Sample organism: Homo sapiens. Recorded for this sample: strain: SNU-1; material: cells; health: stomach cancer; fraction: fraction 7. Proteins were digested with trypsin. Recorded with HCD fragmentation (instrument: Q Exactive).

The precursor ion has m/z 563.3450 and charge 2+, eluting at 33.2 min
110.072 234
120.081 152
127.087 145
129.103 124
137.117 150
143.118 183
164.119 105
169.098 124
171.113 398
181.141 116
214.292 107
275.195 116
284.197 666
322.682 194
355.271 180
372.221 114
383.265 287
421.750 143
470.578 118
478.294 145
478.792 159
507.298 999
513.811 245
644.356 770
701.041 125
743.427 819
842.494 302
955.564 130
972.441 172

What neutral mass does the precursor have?
M = (m/z − 1.00728) × 2 = 1124.675 Da.

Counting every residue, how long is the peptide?
Length: 11 residues.

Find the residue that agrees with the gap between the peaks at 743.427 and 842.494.
The spacing of 99.067 matches valine (V), whose residue mass is 99.068.

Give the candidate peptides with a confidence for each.
1. VALVVHPGTAR(+6), near certain

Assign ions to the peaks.
immonium H 110.072; a2 143.118; b2 171.113; y1 181.141; b3 284.197; y6^2 322.682; a4 355.271; b4 383.265; y8^2 421.750; y9^2 478.294; y9^2 13C 478.792; y5 507.298; y10^2 513.811; y6 644.356; y7 743.427; y8 842.494